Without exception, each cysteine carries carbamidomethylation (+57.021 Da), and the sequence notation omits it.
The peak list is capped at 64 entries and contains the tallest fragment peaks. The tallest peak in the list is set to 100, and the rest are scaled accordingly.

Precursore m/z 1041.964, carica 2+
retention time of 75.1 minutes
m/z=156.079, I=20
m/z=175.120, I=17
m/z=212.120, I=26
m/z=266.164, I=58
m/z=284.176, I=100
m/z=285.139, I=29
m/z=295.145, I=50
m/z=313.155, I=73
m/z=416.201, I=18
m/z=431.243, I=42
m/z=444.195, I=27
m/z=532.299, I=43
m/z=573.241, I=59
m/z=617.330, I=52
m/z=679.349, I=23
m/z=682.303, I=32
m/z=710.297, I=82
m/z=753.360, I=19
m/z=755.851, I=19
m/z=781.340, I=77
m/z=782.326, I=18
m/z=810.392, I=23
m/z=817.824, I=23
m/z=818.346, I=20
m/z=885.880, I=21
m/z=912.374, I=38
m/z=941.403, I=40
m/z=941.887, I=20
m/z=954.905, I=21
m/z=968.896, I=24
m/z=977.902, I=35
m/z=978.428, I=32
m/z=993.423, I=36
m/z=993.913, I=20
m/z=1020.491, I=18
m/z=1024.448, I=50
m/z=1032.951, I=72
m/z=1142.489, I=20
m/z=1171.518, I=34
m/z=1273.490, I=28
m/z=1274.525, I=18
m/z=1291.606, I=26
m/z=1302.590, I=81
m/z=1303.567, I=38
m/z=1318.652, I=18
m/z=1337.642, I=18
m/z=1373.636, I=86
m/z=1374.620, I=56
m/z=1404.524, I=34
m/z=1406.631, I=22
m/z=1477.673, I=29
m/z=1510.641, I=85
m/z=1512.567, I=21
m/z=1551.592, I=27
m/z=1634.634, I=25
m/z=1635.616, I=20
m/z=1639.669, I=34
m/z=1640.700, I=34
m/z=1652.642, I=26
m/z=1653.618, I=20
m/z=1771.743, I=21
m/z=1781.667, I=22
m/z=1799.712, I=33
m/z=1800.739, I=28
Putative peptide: PSQMEHAMETMMFTFHK - almost certain
Modifications: none
Molecular formula: C90H135N23O26S4
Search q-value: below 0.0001
From protein: Protein S100-A10 (S100A10, P60903)
Observed mass: 2081.913 Da
Order not fixed by the main ion series: S2-Q3, E9-M11
Ions assigned:
| m/z | ion |
|---|---|
| 284.176 | y2 |
| 1510.641 | y12 |
| 710.297 | b6 |
| 1302.590 | y10 |
| 781.340 | b7 |
| 313.155 | b3 |
| 1032.951 | parent-H2O 2+ |
| 573.241 | b5 |
| 266.164 | y2-H2O |
| 295.145 | b3-H2O |
| 431.243 | y3 |
| 941.403 | y15-NH3 2+ |
| 912.374 | b8 |
| 993.423 | y16 2+ |
| 1404.524 | b12 |
| 1171.518 | y9 |
| 1799.712 | b15 |
| 682.303 | a6 |
| 1273.490 | b11 |
| 444.195 | b4 |
| 1551.592 | b13 |
| 1652.642 | b14 |
| 1634.634 | b14-H2O |
| 968.896 | b16 2+ |
| 679.349 | y5 |
| 817.824 | b14-H2O 2+ |
| 810.392 | y6 |
| 1771.743 | a15 |
| 885.880 | y14 2+ |
| 1635.616 | b14-NH3 |
| 755.851 | y12 2+ |

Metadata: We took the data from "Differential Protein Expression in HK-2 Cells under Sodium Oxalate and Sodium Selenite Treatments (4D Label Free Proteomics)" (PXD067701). Biological source: Homo sapiens. Recorded for this sample: strain: HK-2; material: cells. The digest was prepared with trypsin. How were the spectra acquired? On Q Exactive, using HCD.